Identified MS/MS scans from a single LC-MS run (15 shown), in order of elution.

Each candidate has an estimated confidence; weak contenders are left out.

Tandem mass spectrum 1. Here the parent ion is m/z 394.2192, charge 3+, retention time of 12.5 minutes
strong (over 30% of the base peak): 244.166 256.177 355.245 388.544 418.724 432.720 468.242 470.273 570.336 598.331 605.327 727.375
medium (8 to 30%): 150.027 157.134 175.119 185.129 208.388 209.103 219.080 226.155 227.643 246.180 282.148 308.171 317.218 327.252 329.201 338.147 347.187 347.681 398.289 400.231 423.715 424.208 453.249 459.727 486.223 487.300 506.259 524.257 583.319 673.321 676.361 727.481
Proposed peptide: RVVDQEHAVK
Assignment confidence: 99%
Next best: nothing close
Formula: C50H85N17O16 | Order not shown by the fragments: R1-V2, V9-K10
Peak assignments:
- y2, 246.180
- y3, 317.218
- y4++, 227.643
- y5, 583.319
- b2, 256.177
- b3, 355.245
- b4, 470.273
- b5, 598.331
- b6, 727.375
- b7++, 432.720
- b8++, 468.242
- y6-H2O++, 347.187
- y6-NH3++, 347.681
- b4-NH3, 453.249
- b7-H2O++, 423.715
- b7-NH3++, 424.208
- b8-NH3++, 459.727
- a3, 327.252
- a5, 570.336
- parent-NH3+++, 388.544
- HA internal, 209.103
- HAV internal, 308.171
- EHA internal, 338.147

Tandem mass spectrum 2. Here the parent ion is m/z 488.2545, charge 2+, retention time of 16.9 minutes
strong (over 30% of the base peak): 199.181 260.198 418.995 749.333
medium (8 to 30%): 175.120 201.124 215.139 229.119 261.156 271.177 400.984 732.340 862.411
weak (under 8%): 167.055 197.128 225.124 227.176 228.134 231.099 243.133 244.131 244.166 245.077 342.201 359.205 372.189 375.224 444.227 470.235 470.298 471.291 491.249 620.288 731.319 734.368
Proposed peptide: LIEETENK
Assignment confidence: 99%
Next best: nothing close
Formula: C41H70N10O17 | Order not shown by the fragments: T5-E6, N7-K8
Peak assignments:
- y2, 261.156
- y4, 491.249
- y5, 620.288
- y6, 749.333
- y7, 862.411
- b2, 227.176
- y2-NH3, 244.131
- y3-H2O, 372.189
- y6-H2O, 731.319
- a2, 199.181

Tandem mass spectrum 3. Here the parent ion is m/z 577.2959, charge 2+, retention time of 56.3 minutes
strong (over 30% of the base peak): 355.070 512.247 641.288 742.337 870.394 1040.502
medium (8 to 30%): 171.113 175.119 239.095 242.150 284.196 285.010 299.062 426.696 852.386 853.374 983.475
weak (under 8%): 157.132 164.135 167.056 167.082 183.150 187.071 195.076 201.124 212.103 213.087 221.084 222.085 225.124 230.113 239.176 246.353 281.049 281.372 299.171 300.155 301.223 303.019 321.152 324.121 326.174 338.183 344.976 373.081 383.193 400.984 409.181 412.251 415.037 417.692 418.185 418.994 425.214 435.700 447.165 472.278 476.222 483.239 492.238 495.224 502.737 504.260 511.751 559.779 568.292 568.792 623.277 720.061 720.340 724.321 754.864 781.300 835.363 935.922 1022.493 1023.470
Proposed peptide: LGIQTESSYR
Assignment confidence: 99%
Next best: nothing close
Formula: C49H80N14O18 | Order not shown by the fragments: none
Peak assignments:
- y1, 175.119
- y2, 338.183
- y3, 425.214
- y4, 512.247
- y5, 641.288
- y5++, 321.152
- y6, 742.337
- y7, 870.394
- y7++, 435.700
- y8, 983.475
- y8++, 492.238
- y9, 1040.502
- b2, 171.113
- b3, 284.196
- b4, 412.251
- y4-NH3, 495.224
- y5-H2O, 623.277
- y6-H2O, 724.321
- y7-H2O, 852.386
- y7-NH3, 853.374
- y7-H2O++, 426.696
- y8-H2O++, 483.239
- y9-H2O, 1022.493
- y9-NH3, 1023.470
- y9-H2O++, 511.751
- parent-H2O++, 568.292
- QT-H2O internal, 212.103
- QT internal, 230.113
- IQ internal, 242.150
- GIQ internal, 299.171
- parent-H2O++ M+1, 568.792

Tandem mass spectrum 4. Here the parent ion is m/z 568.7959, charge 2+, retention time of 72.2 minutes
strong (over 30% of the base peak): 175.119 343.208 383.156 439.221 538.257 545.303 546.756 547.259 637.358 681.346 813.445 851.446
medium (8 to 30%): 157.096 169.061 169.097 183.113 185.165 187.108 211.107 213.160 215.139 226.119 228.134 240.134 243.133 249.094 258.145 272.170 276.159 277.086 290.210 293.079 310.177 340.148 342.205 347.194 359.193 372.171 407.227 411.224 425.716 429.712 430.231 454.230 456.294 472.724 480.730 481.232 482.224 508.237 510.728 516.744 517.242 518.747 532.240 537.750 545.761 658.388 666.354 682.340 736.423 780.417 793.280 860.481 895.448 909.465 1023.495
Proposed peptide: LNEVLEEYK
Assignment confidence: 95%
Next best: nothing close
Formula: C51H81N11O18 | Order not shown by the fragments: L5-E6, Y8-K9
Peak assignments:
- y2, 310.177
- y3, 439.221
- y5, 681.346
- y6, 780.417
- y7, 909.465
- y8, 1023.495
- b2, 228.134
- b2-NH3, 211.107
- b3-NH3, 340.148

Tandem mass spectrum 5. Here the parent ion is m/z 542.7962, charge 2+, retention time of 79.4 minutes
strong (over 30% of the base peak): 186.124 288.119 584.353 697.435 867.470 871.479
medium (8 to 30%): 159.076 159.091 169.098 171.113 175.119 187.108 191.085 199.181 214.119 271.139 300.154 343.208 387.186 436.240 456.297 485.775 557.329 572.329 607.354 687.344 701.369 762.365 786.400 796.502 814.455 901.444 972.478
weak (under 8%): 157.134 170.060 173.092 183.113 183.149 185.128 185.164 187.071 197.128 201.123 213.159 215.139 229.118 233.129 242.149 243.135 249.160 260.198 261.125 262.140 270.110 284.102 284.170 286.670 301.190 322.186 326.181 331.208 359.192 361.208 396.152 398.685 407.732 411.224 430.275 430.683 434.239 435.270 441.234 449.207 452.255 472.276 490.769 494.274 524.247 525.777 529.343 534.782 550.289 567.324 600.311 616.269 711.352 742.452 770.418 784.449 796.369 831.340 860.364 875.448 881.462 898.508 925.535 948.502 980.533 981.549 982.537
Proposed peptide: NVGLEHIFR
Assignment confidence: 99%
Next best: nothing close
Formula: C49H77N15O13 | Order not shown by the fragments: none
Peak assignments:
- y1, 175.119
- y2, 322.186
- y3, 435.270
- y4, 572.329
- y4++, 286.670
- y5, 701.369
- y6, 814.455
- y6++, 407.732
- y7, 871.479
- y7++, 436.240
- y8++, 485.775
- b2, 214.119
- b3, 271.139
- a2, 186.124
- GLE internal, 300.154

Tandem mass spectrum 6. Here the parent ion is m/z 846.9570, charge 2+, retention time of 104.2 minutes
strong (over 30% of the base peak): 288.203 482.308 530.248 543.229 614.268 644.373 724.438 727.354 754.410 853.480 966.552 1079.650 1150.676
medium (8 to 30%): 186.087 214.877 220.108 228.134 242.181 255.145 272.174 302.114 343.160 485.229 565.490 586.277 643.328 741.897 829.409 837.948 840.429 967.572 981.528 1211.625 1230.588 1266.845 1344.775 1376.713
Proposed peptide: GQYGHAIIEIEPLPR
Assignment confidence: 99%
Next best: nothing close
Formula: C77H121N21O22 | Order not shown by the fragments: G1-Q2, I10-E11, P12-L13, P14-R15
Peak assignments:
- y2, 272.174
- y4, 482.308
- y6, 724.438
- y7, 853.480
- y8, 966.552
- y9, 1079.650
- y10, 1150.676
- y11++, 644.373
- y12, 1344.775
- y13++, 754.410
- b2, 186.087
- b5, 543.229
- b6, 614.268
- b7, 727.354
- b8, 840.429
- b11, 1211.625
- y2-NH3, 255.145
- a6, 586.277
- parent-H2O++, 837.948

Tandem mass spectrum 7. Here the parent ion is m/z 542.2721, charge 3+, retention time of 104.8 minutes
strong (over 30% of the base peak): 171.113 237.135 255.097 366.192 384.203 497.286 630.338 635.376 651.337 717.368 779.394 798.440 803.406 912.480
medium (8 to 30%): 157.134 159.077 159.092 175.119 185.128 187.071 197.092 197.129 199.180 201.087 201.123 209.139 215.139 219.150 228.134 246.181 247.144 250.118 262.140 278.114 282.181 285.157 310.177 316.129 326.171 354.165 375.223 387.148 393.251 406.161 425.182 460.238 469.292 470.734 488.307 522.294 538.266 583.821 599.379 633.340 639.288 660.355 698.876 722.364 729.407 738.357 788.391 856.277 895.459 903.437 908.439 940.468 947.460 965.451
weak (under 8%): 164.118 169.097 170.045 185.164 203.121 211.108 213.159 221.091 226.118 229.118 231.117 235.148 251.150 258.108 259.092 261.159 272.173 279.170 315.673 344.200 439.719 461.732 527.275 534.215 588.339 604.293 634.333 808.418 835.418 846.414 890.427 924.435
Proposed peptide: HVFIYGEGAEEFVK
Assignment confidence: 99%
Next best: nothing close
Formula: C77H109N17O22 | Order not shown by the fragments: H1-V2, V13-K14
Peak assignments:
- y2, 246.181
- y3, 393.251
- y3++, 197.129
- y4, 522.294
- y5, 651.337
- y5++, 326.171
- y6, 722.364
- y7, 779.394
- y8, 908.439
- y9, 965.451
- b2, 237.135
- b3, 384.203
- b4, 497.286
- b5, 660.355
- b6, 717.368
- b7, 846.414
- b8, 903.437
- y8-H2O, 890.427
- y9-H2O, 947.460
- b3-H2O, 366.192
- a2, 209.139
- a4, 469.292
- EGA internal, 258.108
- EGAE internal, 387.148
- EEF internal, 406.161

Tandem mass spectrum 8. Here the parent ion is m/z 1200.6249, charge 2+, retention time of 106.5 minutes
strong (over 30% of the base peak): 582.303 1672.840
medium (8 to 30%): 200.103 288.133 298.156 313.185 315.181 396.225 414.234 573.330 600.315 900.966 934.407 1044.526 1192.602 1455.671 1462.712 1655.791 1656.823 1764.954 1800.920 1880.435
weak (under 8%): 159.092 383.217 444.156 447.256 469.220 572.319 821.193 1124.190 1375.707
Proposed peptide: AQITWKPISTVQINDEETAQK
Assignment confidence: 90%
Next best: nothing close
Formula: C105H170N28O36 | Order not shown by the fragments: A1-Q2, P7-I8, S9-I13, N14-E17, T18-K21
Peak assignments:
- y4, 447.256
- y8, 934.407
- y13, 1462.712
- y15, 1672.840
- y16, 1800.920
- y16++, 900.966
- y18++, 1044.526
- b2, 200.103
- b3, 313.185
- b4, 414.234
- b5, 600.315
- y15-NH3, 1655.791
- b4-H2O, 396.225
- b5-H2O, 582.303
- a5, 572.319
- TW internal, 288.133
- WK internal, 315.181
- W immonium, 159.092

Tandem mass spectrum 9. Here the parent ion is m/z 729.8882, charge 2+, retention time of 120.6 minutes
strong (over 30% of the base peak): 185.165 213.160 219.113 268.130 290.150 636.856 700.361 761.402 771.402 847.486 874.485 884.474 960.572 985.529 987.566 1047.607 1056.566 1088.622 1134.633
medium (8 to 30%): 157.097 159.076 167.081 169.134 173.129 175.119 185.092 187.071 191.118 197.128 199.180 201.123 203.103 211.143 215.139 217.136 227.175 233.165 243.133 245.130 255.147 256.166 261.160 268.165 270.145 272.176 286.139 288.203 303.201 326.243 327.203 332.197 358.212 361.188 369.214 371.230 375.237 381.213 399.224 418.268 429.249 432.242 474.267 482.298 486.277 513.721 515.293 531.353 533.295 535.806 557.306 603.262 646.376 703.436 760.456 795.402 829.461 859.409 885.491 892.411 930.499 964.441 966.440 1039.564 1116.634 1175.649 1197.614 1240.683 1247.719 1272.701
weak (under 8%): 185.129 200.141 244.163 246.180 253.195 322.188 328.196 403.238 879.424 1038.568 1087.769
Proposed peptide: GEPSTILDLTEGVK
Assignment confidence: 99%
Next best: nothing close
Formula: C63H107N15O24 | Order not shown by the fragments: G1-E2, V13-K14
Peak assignments:
- y2, 246.180
- y3, 303.201
- y4, 432.242
- y5, 533.295
- y6, 646.376
- y7, 761.402
- y8, 874.485
- y9, 987.566
- y10, 1088.622
- y11, 1175.649
- y12, 1272.701
- y12++, 636.856
- b2, 187.071
- y10-H2O++, 535.806
- a2, 159.076
Likely also present: VLLSSISGTAITAVK (2+, m/z 730.44): b2 213.160, b3 326.243, y4 418.268, y5 531.353, y7 703.436, y8 760.456, y9 847.486, y10 960.572, y11 1047.607, y12 1134.633, y13 1247.719

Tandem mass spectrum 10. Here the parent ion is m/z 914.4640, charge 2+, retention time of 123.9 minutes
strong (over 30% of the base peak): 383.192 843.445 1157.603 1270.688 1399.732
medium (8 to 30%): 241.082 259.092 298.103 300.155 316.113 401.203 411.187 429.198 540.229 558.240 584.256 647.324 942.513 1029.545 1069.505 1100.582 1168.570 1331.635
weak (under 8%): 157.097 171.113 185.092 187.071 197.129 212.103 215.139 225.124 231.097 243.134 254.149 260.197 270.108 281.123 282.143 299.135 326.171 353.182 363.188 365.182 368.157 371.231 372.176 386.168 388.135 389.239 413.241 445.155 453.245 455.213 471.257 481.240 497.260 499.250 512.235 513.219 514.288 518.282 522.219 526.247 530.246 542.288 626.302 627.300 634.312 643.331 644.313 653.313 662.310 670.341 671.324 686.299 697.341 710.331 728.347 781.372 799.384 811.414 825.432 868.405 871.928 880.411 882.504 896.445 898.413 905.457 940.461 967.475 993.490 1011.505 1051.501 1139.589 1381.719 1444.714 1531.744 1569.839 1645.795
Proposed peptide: EEGIEIGASVPVEEELK
Assignment confidence: 99%
Next best: nothing close
Formula: C79H130N18O31 | Order not shown by the fragments: P11-V12, L16-K17
Peak assignments:
- y2, 260.197
- y3, 389.239
- y4, 518.282
- y5, 647.324
- y7, 843.445
- y8, 942.513
- y9, 1029.545
- y10, 1100.582
- y11, 1157.603
- y12, 1270.688
- y13, 1399.732
- y15, 1569.839
- b2, 259.092
- b3, 316.113
- b4, 429.198
- b5, 558.240
- b6, 671.324
- b7, 728.347
- b8, 799.384
- y3-H2O, 371.231
- y7-H2O, 825.432
- y11-H2O, 1139.589
- y13-H2O, 1381.719
- b2-H2O, 241.082
- b3-H2O, 298.103
- b4-H2O, 411.187
- b5-H2O, 540.229
- b6-H2O, 653.313
- b7-H2O, 710.331
- b8-H2O, 781.372
- b9-H2O, 868.405
- b10-H2O, 967.475
- a2, 231.097
- a4, 401.203
- a5, 530.246
- a6, 643.331
- parent-H2O++, 905.457
- GI internal, 171.113
- EG internal, 187.071
- VP internal, 197.129
- IE-CO internal, 215.139
- IE-H2O internal, 225.124
- IE internal, 243.134
- EGI-H2O internal, 282.143
- EGI internal, 300.155
- PVE internal, 326.171
- EEL internal, 372.176
- EEE internal, 388.135
- GIEI internal, 413.241
- PVEE internal, 455.213
- PVEEE internal, 584.256
- PVEEEL internal, 697.341

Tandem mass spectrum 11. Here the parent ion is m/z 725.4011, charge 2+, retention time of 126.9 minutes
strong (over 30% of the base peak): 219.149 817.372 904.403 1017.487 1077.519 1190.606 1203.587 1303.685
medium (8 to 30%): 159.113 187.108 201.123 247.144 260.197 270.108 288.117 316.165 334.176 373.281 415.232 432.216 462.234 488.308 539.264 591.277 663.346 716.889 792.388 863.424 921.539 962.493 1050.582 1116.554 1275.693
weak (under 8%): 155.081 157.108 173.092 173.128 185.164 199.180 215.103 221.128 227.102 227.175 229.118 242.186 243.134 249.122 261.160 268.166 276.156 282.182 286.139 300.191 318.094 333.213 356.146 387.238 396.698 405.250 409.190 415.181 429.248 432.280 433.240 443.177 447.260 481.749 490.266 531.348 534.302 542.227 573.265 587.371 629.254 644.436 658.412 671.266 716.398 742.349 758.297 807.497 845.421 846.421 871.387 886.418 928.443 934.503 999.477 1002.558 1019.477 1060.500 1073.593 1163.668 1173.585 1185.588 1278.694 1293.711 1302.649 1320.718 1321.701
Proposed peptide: RYTLEEAVDLLK
Assignment confidence: 99%
Next best: nothing close
Formula: C65H108N16O21 | Order not shown by the fragments: R1-L4
Peak assignments:
- y2, 260.197
- y3, 373.281
- y4, 488.308
- y5, 587.371
- y6, 658.412
- b4, 534.302
- b5, 663.346
- b6, 792.388
- b6++, 396.698
- b7, 863.424
- b7++, 432.216
- b8, 962.493
- b8++, 481.749
- b9, 1077.519
- b9++, 539.264
- b10, 1190.606
- b11, 1303.685
- y2-H2O, 242.186
- y11-H2O, 1275.693
- b7-H2O, 845.421
- b9-NH3, 1060.500
- b10-NH3, 1173.585
- a8, 934.503
- parent-H2O++, 716.398
- parent-NH3++, 716.889
- AVD internal, 286.139
- EAVD internal, 415.181
- b7-H2O M+1, 846.421
Likely also present: FVSVLSPEEWEK (2+, m/z 725.37): b2 247.144, y2 276.156, b3 334.176, y3 462.234, y4 591.277, y6 817.372, y7 904.403, y8 1017.487, y9 1116.554, y10 1203.587, y11 1302.649

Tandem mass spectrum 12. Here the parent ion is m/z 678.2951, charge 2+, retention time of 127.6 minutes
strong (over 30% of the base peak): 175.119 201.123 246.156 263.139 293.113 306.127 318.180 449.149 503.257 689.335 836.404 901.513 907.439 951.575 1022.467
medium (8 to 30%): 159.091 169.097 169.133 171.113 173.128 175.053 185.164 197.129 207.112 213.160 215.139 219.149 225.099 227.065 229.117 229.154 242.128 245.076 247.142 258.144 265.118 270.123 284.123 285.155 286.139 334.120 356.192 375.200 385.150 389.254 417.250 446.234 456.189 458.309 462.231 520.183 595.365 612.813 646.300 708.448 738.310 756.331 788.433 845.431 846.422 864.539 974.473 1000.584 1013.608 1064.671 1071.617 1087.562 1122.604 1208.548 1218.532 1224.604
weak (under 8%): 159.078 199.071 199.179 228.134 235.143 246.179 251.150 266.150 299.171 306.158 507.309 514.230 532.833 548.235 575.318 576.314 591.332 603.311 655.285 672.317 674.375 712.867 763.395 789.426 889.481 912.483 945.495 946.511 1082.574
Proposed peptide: M[Oxidation]WDAFWGAEAR
Assignment confidence: 99%
Next best: nothing close
Formula: C62H82N16O17S | Order not shown by the fragments: none
Peak assignments:
- y1, 175.119
- y2, 246.156
- y3, 375.200
- y4, 446.234
- y5, 503.257
- y6, 689.335
- y7, 836.404
- y8, 907.439
- y9, 1022.467
- y10, 1208.548
- b2, 334.120
- b3, 449.149
- b4, 520.183
- y6-NH3, 672.317
- b2-CH4SO, 270.123
- b3-CH4SO, 385.150
- b4-CH4SO, 456.189
- a2, 306.127
- parent-CH4SO++, 646.300
- W immonium, 159.091

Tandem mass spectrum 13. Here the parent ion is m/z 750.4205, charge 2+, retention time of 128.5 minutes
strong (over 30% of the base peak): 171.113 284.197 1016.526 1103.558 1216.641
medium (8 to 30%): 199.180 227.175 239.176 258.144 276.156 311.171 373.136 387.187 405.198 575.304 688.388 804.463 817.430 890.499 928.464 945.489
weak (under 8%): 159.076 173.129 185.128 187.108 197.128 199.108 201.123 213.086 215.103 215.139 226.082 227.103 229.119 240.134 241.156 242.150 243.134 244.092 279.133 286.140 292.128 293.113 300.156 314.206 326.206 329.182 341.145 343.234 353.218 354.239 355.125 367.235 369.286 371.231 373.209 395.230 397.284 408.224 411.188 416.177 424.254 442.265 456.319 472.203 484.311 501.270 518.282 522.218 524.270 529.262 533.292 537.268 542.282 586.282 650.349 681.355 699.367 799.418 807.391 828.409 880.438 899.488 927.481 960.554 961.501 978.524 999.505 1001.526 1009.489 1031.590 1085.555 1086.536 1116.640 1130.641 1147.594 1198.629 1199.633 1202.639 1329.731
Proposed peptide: GLLLSAQELGLEEK
Assignment confidence: 99%
Next best: nothing close
Formula: C66H114N16O23 | Order not shown by the fragments: G1-L2, E13-K14
Peak assignments:
- y2, 276.156
- y3, 405.198
- y4, 518.282
- y5, 575.304
- y6, 688.388
- y7, 817.430
- y8, 945.489
- y9, 1016.526
- y10, 1103.558
- y11, 1216.641
- y12, 1329.731
- b2, 171.113
- b3, 284.197
- b4, 397.284
- b5, 484.311
- y2-H2O, 258.144
- y3-H2O, 387.187
- y7-H2O, 799.418
- y8-H2O, 927.481
- y8-NH3, 928.464
- y9-NH3, 999.505
- y10-H2O, 1085.555
- y10-NH3, 1086.536
- y11-H2O, 1198.629
- a4, 369.286
- a5, 456.319
- SA internal, 159.076
- LS-CO internal, 173.129
- LL-CO internal, 199.180
- LS internal, 201.123
- EL-CO internal, 215.139
- LL internal, 227.175
- EL internal, 243.134
- ELG internal, 300.156
- LLS internal, 314.206
- SAQE internal, 416.177
- y11-H2O M+1, 1199.633

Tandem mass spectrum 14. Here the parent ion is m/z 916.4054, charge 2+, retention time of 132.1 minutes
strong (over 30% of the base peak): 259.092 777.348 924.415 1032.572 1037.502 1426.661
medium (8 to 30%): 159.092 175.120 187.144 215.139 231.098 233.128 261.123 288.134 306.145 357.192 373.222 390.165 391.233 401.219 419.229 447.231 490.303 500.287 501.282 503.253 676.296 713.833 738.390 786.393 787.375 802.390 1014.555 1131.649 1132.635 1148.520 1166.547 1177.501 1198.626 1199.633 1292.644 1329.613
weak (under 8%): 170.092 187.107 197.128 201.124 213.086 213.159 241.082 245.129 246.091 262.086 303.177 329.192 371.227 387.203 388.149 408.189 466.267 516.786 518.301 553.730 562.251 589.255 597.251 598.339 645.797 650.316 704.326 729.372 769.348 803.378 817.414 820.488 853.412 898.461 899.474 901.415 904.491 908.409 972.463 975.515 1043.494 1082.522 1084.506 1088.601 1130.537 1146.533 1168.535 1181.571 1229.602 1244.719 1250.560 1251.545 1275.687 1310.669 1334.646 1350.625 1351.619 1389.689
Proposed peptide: EEFPYELFTNDGSAGR
Assignment confidence: 90%
Next best: nothing close
Formula: C81H114N20O29 | Order not shown by the fragments: G12-S13, A14-G15
Peak assignments:
- y1, 175.120
- y3, 303.177
- y5, 447.231
- y6, 562.251
- y7, 676.296
- y8, 777.348
- y9, 924.415
- y10, 1037.502
- y11, 1166.547
- y12, 1329.613
- y13, 1426.661
- y13++, 713.833
- y14++, 787.375
- b2, 259.092
- b7, 908.409
- y11-H2O, 1148.520
- b2-H2O, 241.082
- b3-H2O, 388.149
- a2, 231.098
- PYE internal, 390.165
- FPY internal, 408.189
- PYEL internal, 503.253
- PYELF internal, 650.316

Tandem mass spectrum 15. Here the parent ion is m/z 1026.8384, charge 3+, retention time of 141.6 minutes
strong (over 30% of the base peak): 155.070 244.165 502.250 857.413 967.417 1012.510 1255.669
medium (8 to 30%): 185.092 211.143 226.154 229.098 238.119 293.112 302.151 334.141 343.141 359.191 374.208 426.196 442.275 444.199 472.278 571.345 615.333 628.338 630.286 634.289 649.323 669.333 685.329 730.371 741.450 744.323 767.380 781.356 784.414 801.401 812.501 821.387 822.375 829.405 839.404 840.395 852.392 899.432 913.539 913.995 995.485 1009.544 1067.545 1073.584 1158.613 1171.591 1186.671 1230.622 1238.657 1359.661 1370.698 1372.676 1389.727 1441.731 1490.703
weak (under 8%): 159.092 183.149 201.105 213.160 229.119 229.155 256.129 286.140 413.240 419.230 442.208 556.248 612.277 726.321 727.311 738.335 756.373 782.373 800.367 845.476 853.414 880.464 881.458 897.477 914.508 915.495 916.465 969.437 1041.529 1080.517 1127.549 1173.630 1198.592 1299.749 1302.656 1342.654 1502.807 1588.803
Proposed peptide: TSPSAWNLPLYEMFADPMNTAGLVIDPK
Assignment confidence: 99%
Next best: nothing close
Formula: C140H212N32O42S2 | Order not shown by the fragments: T1-P3, S4-W6, P9-L10, M18-N19, G22-L23, P27-K28
Peak assignments:
- y2, 244.165
- y3, 359.191
- y4, 472.278
- y5, 571.345
- y7, 741.450
- y8, 812.501
- y9, 913.539
- y11, 1158.613
- y12, 1255.669
- y12++, 628.338
- y13, 1370.698
- y14, 1441.731
- y15, 1588.803
- b3, 286.140
- b6, 630.286
- b7, 744.323
- b8, 857.413
- b10, 1067.545
- b11, 1230.622
- b12, 1359.661
- b13, 1490.703
- y2-H2O, 226.154
- y12-NH3, 1238.657
- b5-H2O, 426.196
- b6-H2O, 612.277
- b7-H2O, 726.321
- b7-NH3, 727.311
- b8-H2O, 839.404
- b8-NH3, 840.395
- b12-NH3, 1342.654
- LP-CO internal, 183.149
- SP internal, 185.092
- PM-CO internal, 201.105
- LP internal, 211.143
- LV internal, 213.160
- PM internal, 229.098
- ID internal, 229.119
- PSA-H2O internal, 238.119
- PSA internal, 256.129
- YE internal, 293.112
- FAD internal, 334.141
- PMN internal, 343.141
- PLY internal, 374.208
- PSAW internal, 442.208
- PSAWN internal, 556.248
- PLYEM internal, 634.289
- PSAWNL internal, 669.333
- PLYEMF internal, 781.356
- W immonium, 159.092

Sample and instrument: Biological source: Aquifex aeolicus. Conditions of this sample: strain: VF5; material: cells; medium: SME mineral medium with thiosulfate under H2/CO2; time: late exponential phase; extract: total protein extract (5% SDS), S-Trap digestion. Enzyme: trypsin. Acquired on Q Exactive with HCD.